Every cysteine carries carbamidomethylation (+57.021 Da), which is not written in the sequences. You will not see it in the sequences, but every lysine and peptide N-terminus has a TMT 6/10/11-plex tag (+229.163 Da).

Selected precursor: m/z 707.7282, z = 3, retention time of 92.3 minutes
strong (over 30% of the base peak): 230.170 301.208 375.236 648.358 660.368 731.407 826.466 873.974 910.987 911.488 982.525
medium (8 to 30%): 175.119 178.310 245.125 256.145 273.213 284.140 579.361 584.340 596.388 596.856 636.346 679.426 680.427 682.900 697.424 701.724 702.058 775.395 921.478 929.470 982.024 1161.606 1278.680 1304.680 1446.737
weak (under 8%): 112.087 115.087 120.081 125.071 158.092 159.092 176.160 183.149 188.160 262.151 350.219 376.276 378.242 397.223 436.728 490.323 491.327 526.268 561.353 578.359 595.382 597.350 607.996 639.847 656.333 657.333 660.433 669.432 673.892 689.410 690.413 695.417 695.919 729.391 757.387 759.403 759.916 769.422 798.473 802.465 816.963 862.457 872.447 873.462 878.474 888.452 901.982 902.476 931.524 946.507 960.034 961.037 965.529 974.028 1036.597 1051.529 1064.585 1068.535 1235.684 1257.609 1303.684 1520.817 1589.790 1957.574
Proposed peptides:
* APWLEPLRGPN(+0.98)GLDLSR [0.99]
Mods: deamidation on N11
Formula: C93[13C]4H154N25[15N]O27
Calculated monoisotopic mass: 2120.1581 Da
Intensity explained: 72%
Bonds covered: 14 of 16
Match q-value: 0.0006
Protein match: Photosystem II CP43 reaction center protein (psbC, P56778)
Location: 363-379
Annotation:
- 660.368: y6
- 731.407: b11 2+
- 375.236: y3
- 301.208: b1
- 911.488: y16 2+ M+1
- 873.974: b14 2+
- 230.170: tag ion
- 910.987: y16 2+
- 648.358: y12 2+
- 826.466: b5
- 273.213: a1
- 175.119: y1
- 697.424: b4
- 584.340: b3
- 929.470: y9
- 775.395: y7
- 596.856: b8 2+
- 702.058: precursor-NH3 3+
- 636.346: internal PLRGPN(+0.98)
- 1278.680: y12-NH3
- 284.140: internal PW
- 245.125: y2-NH3
- 701.724: precursor-H2O 3+
- 256.145: internal PW-CO
- 639.847: y12-NH3 2+
- 974.028: b16 2+
- 158.092: y1-NH3
- 798.473: a5
- 526.268: internal PWLE
- 872.447: y8
- 397.223: internal PWL
- 769.422: y14 2+
- 757.387: y7-H2O
- 862.457: y15 2+
- 159.092: immonium W
- 902.476: y16-NH3 2+
- 112.087: immonium R-NH3
- 1036.597: b7
- 759.916: b12 2+
- 1068.535: y10-NH3
- 1520.817: y14-NH3
- 262.151: y2
- 901.982: y16-H2O 2+
- 673.892: b10 2+
- 669.432: a4
- 436.728: y8 2+

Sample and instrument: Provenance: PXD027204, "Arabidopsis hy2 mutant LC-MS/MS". Sampled organism(s): Arabidopsis thaliana. Sample conditions: strain: Col-4; material: seedlings; genotype: wild type; medium: half-strength Murashige and Skoog, 1% sucrose, agar; fraction: 5. Peptides were produced with trypsin as the protease. Spectra from Orbitrap Fusion Lumos, fragmentation method HCD.